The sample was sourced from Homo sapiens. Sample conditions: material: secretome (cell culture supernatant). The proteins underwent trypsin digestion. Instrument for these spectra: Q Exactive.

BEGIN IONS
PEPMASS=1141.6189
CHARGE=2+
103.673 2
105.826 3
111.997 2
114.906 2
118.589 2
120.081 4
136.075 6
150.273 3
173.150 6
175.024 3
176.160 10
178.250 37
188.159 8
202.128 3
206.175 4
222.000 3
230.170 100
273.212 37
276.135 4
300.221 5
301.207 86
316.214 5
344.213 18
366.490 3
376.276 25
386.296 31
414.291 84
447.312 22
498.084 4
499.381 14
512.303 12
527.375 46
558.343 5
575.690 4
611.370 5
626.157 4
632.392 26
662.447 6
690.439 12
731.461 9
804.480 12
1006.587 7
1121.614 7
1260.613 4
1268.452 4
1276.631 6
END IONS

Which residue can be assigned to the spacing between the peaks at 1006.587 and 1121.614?
The spacing of 115.027 matches aspartate (D), whose residue mass is 115.027.

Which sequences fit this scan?
[TMT6plex]-AIIYNNNEDFQVGQAK[TMT6plex]
Estimated probability: 90%

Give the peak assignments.
120.081: immonium F
136.075: immonium Y
230.170: intact tag
273.212: a1
276.135: int FQ
301.207: b1
376.276: y1
386.296: a2
414.291: b2
447.312: y2
499.381: a3
527.375: b3
558.343: y3-NH3
632.392: y4
662.447: a4
690.439: b4
731.461: y5
804.480: b5
1006.587: y7
1121.614: y8
1276.631: b9

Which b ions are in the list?
b1, b2, b3, b4, b5 and b9.

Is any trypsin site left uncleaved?
It has none.